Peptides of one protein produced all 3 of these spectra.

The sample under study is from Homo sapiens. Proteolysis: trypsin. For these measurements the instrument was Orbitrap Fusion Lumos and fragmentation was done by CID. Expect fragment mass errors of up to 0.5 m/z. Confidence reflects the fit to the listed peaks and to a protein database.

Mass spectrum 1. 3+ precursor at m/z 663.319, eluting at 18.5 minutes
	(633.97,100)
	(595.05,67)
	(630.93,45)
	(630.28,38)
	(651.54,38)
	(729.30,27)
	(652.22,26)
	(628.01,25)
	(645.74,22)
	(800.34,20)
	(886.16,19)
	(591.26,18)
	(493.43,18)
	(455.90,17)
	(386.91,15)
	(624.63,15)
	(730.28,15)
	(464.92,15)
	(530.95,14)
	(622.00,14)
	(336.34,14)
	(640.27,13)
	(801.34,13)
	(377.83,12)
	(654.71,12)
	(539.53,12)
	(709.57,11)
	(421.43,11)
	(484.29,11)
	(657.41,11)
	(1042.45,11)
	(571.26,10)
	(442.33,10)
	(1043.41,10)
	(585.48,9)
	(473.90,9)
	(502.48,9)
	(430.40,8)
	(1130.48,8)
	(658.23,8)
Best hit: (tmtpro)-HTQTSSGGQAASSHEQA
Confidence: very strong
Runners-up: none
Matched peaks:
mz,ion
336.34,b3^2
386.91,b4^2
430.40,b5^2
442.33,b1
455.90,y9-18^2
464.92,y9^2
473.90,b6^2
484.29,y4
493.43,y10^2
502.48,b7^2
530.95,b8^2
571.26,y5
591.26,b15^3
595.05,b9^2
630.28,b10^2
633.97,b16^3
640.27,y6-18
709.57,b12^2
729.30,y7
730.28,y7 13C
800.34,y8
801.34,y8 13C
886.16,b15^2
1042.45,y11

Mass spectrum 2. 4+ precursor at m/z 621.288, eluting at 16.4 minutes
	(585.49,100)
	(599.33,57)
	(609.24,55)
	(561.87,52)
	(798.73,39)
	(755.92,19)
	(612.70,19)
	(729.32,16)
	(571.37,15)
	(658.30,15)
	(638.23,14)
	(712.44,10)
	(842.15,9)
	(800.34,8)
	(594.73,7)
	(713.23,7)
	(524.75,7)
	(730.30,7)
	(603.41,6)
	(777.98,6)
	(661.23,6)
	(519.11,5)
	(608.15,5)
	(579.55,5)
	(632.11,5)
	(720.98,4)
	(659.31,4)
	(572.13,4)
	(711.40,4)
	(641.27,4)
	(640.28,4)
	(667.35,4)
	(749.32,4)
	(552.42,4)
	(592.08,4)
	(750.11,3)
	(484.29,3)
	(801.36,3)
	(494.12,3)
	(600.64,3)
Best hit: (tmtpro)-QSGTHHAENSSGGQAASSHEQA
Confidence: very strong
Runners-up: none
Matched peaks:
mz,ion
484.29,y4
561.87,b14^3
571.37,y5
585.49,b15^3
609.24,y13^2 or b16^3
638.23,b17^3
658.30,y6
659.31,y6 13C
729.32,y7
755.92,b20^3
798.73,b21^3
800.34,y8
801.36,y8 13C
842.15,b14^2

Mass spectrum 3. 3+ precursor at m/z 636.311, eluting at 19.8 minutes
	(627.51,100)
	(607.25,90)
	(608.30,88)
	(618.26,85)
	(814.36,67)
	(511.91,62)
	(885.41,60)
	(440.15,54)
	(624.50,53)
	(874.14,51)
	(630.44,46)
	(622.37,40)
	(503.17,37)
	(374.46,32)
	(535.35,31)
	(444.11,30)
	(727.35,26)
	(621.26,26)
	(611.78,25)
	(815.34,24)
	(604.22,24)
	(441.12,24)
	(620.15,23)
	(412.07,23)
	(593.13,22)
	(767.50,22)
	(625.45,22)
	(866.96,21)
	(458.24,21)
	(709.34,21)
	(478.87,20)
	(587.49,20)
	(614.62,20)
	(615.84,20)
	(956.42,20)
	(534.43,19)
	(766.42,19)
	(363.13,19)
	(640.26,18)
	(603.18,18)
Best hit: (tmtpro)-ETSSGGQAASSHEQAR
Confidence: very strong
Runners-up: none
Matched peaks:
mz,ion
458.24,y14^3
478.87,y9^2
503.17,y4
511.91,b8^2
535.35,b2
622.37,b3
630.44,p-18^3
640.26,y5
709.34,b4
727.35,y6
766.42,b5
767.50,b13^2
814.36,y7
815.34,y7 13C
866.96,b15^2
885.41,y8
956.42,y9

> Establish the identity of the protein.
Filaggrin (FLG, P20930).